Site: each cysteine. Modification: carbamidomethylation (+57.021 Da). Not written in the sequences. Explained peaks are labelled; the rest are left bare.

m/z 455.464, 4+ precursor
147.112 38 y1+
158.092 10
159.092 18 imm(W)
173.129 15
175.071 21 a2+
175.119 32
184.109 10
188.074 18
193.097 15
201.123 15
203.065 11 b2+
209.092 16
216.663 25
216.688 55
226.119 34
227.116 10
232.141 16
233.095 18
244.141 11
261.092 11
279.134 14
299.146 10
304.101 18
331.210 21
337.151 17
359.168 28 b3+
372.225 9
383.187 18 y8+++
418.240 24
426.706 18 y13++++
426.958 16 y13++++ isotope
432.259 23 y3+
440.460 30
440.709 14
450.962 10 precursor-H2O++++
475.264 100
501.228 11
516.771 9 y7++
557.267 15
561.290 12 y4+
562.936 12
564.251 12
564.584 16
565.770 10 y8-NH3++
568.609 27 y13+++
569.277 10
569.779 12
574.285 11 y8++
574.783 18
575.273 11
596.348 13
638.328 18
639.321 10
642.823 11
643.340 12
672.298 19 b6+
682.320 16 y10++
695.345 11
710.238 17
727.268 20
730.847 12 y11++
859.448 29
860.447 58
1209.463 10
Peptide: DSRPSEDREWEREK
Certainty: near certain, 99%
Modifications: none
Molecular formula: C74H115N25O29
Monoisotopic mass: 1817.8293 Da
Cleavages seen: 9 of 13
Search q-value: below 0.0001
From protein: Eukaryotic translation initiation factor 3 subunit A (EIF3A, A0AAA9S6A7)
Protein positions: 1173-1186
Protein's organism: Bos taurus
Precursor neutral mass: 1817.827 Da
Order taken from the database: S5-E6, R8-W10, R12-E13

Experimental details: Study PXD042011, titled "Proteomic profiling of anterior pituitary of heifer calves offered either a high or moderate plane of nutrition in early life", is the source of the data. Organism: Bos taurus. The study asks how an enhanced plane of nutrition in early life affects the anterior pituitary proteome of heifer calves. Calves were fed a high or moderate plane of nutrition from 3 to 21 weeks of age. Anterior pituitary tissue was then harvested for label-free proteomics. Recorded for this sample: material: anterior pituitary; time: 21 weeks of age. Cleavage enzyme: trypsin. Mass spectrometer: Q Exactive HF. Fragmentation method: HCD.